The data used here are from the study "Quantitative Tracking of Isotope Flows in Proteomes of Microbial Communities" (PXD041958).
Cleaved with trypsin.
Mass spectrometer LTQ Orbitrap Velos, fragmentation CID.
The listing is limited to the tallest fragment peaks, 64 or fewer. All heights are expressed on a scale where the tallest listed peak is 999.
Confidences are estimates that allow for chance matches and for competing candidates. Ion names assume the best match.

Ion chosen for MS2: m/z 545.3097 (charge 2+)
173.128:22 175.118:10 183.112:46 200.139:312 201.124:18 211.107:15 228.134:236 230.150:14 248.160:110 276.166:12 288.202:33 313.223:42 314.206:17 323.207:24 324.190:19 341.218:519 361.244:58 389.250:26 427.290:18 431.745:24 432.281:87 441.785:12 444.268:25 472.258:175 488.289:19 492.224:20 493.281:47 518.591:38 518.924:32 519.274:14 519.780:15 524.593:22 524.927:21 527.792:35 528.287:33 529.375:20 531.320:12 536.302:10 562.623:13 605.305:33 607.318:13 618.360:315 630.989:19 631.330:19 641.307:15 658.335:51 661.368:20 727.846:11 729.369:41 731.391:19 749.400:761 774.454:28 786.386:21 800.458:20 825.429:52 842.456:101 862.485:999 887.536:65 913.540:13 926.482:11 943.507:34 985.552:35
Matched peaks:
m/z 248.160: y2+ +TK
m/z 361.244: y3+ +L
m/z 432.281: y4+ +A
m/z 618.360: y5+ +W
m/z 749.400: y6+ +M
m/z 862.485: y7+ +L
m/z 431.745: y7++
m/z 488.289: y8++ +L
m/z 228.134: b2+ +NL
m/z 341.218: b3+ +L
m/z 472.258: b4+ +M
m/z 658.335: b5+ +W
m/z 729.369: b6+ +A
m/z 842.456: b7+ +L
m/z 943.507: b8+ +T
m/z 230.150: y2-H2O+
m/z 731.391: y6-H2O+
m/z 211.107: b2-NH3+
m/z 323.207: b3-H2O+
m/z 324.190: b3-NH3+
m/z 641.307: b5-NH3+
m/z 825.429: b7-NH3+
m/z 926.482: b8-NH3+
m/z 200.139: a2+
m/z 313.223: a3+
m/z 536.302: precursor-H2O++
Peptide call: NLLMWALTK
Probability correct: 99%
Elemental formula: C51H84N12O12S | Precursor error: -0.4 ppm | Cleavages seen: 8 of 8 | Precursor neutral mass: 1088.605 Da | Stretches of unproven order: none